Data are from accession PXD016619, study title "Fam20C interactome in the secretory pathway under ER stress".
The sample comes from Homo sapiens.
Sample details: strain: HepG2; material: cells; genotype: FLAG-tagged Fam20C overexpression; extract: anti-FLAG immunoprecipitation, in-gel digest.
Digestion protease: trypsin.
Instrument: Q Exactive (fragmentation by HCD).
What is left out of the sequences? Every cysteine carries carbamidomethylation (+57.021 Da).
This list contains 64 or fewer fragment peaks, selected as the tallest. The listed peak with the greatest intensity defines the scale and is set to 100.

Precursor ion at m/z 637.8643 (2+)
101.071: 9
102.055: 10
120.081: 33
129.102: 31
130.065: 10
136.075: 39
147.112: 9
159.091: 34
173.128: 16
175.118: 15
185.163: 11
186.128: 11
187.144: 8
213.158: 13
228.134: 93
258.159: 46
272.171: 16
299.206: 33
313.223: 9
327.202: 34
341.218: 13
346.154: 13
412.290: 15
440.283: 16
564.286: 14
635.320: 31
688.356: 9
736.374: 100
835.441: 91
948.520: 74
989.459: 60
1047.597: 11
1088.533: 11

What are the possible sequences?
1. AGVVLVTAAGNFR [99%]

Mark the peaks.
m/z 175.12: y1
m/z 564.29: y5
m/z 635.32: y6
m/z 736.37: y7
m/z 835.44: y8
m/z 948.52: y9
m/z 1047.60: y10
m/z 228.13: b3
m/z 327.20: b4
m/z 440.28: b5
m/z 101.07: a2
m/z 299.21: a4
m/z 412.29: a5
m/z 185.16: internal-VL-CO
m/z 213.16: internal-VL
m/z 120.08: immonium F

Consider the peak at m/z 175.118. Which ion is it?
The peak at m/z 175.118 is the ion y1, which here means the last residue (R), charge 1+.

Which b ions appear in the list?
b3, b4 and b5.

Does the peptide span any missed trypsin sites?
No, none.

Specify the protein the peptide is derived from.
Proprotein convertase subtilisin/kexin type 9 (PCSK9, Q8NBP7), residues 307 to 319.